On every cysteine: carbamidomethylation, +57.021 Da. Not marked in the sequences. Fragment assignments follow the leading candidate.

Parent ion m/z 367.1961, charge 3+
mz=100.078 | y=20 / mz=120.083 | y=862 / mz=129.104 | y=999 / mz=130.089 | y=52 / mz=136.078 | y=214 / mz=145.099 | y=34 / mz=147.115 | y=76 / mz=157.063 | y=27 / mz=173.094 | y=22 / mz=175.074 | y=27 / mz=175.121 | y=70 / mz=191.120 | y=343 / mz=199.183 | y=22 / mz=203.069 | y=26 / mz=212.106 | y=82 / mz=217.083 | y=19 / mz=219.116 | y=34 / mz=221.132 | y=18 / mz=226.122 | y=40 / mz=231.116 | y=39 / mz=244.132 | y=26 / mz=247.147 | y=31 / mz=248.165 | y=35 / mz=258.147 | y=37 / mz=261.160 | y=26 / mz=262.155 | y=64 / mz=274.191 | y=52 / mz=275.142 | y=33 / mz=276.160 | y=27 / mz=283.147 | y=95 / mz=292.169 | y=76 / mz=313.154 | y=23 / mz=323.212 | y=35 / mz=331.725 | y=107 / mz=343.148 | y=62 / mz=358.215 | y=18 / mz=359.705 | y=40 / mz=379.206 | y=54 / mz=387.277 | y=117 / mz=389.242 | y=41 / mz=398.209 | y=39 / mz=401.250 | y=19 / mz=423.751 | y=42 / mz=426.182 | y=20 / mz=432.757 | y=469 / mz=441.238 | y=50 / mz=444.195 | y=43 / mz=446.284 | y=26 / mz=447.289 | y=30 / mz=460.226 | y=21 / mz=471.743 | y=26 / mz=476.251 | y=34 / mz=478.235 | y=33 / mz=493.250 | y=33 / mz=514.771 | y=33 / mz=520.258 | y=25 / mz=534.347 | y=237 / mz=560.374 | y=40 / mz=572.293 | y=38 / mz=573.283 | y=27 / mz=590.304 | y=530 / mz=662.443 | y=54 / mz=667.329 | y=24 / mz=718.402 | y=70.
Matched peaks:
* 129.104 = y1-H2O
* 120.083 = F immonium
* 590.304 = y5
* 191.120 = a2
* 136.078 = Y immonium
* 212.106 = internal PN
* 147.115 = y1
* 292.169 = internal YK
* 718.402 = y6
* 343.148 = internal PNM
* 379.206 = y3
* 130.089 = y1-NH3
* 441.238 = y7 2+
* 444.195 = internal PNMT
* 359.705 = y6 2+
* 572.293 = y5-H2O
* 248.165 = y2
* 219.116 = b2
* 514.771 = y8 2+
* 493.250 = y4
* 573.283 = y5-NH3
Possible sequences:
1. AFYKPNMTK 99%
Modified residues: none
Calculated monoisotopic mass: 1098.5532 Da
Mass error: +12.0 ppm
Cleavages seen: 8 of 8
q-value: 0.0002
Protein match: HD domain-containing protein (RAK27_15590, A0AAW9JWT6)
Species: Carnobacterium maltaromaticum
Observed mass: 1098.566 Da

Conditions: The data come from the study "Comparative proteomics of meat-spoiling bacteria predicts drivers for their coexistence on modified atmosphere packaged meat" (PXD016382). Sample details: material: bacterial cells; medium: meat simulation medium; time: exponential growth phase. Proteins were digested with trypsin. Spectra were acquired by HCD fragmentation; the instrument was Q Exactive HF-X.